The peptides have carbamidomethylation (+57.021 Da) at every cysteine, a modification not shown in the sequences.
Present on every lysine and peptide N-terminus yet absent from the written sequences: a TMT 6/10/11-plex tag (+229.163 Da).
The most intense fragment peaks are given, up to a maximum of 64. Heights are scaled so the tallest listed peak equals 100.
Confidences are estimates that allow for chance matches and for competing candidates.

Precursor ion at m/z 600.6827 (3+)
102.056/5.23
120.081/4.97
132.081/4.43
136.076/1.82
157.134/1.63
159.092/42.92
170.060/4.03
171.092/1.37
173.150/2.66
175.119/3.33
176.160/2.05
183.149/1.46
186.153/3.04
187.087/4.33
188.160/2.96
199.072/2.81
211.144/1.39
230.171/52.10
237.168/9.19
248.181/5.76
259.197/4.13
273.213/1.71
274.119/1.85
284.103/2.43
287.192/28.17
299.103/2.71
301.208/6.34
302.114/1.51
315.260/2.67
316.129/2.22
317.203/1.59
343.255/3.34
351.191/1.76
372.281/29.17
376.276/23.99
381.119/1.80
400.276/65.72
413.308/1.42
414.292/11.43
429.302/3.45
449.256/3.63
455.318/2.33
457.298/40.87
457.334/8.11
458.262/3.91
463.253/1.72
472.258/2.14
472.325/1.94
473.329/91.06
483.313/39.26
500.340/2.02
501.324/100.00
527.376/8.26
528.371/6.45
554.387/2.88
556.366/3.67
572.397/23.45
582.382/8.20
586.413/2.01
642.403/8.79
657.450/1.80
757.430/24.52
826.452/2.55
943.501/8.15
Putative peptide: AILDDWEAALPK (prob. 99%)
PTMs: only the fixed ones
Mass error: +1.5 ppm
Share of listed intensity explained: 40%
Bond coverage: 10 of 11
Taxon: Emiliania huxleyi
Neutral mass: 1799.026 Da
Ion assignments:
102.056/5.23 imm E
120.081/4.97 unknown
132.081/4.43 unknown
136.076/1.82 unknown
157.134/1.63 unknown
159.092/42.92 imm W
170.060/4.03 unknown
171.092/1.37 unknown
173.150/2.66 unknown
175.119/3.33 unknown
176.160/2.05 unknown
183.149/1.46 unknown
186.153/3.04 unknown
187.087/4.33 unknown
188.160/2.96 unknown
199.072/2.81 unknown
211.144/1.39 unknown
230.171/52.10 tag ion
237.168/9.19 y2++
248.181/5.76 unknown
259.197/4.13 unknown
273.213/1.71 a1
274.119/1.85 unknown
284.103/2.43 unknown
287.192/28.17 unknown
299.103/2.71 unknown
301.208/6.34 b1
302.114/1.51 unknown
315.260/2.67 unknown
316.129/2.22 unknown
317.203/1.59 unknown
343.255/3.34 unknown
351.191/1.76 unknown
372.281/29.17 unknown
376.276/23.99 y1
381.119/1.80 unknown
400.276/65.72 unknown
413.308/1.42 unknown
414.292/11.43 b2
429.302/3.45 unknown
449.256/3.63 unknown
455.318/2.33 y2-H2O
457.298/40.87 unknown
457.334/8.11 unknown
458.262/3.91 unknown
463.253/1.72 unknown
472.258/2.14 unknown
472.325/1.94 unknown
473.329/91.06 y2
483.313/39.26 unknown
500.340/2.02 unknown
501.324/100.00 unknown
527.376/8.26 b3
528.371/6.45 unknown
554.387/2.88 unknown
556.366/3.67 unknown
572.397/23.45 unknown
582.382/8.20 unknown
586.413/2.01 y3
642.403/8.79 b4
657.450/1.80 y4
757.430/24.52 b5
826.452/2.55 unknown
943.501/8.15 b6

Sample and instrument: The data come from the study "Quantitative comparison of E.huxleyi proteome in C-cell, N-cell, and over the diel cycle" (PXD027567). The origin of the sample is Emiliania huxleyi. The peptides result from digestion with trypsin. Instrument = Q Exactive HF; fragmentation = HCD.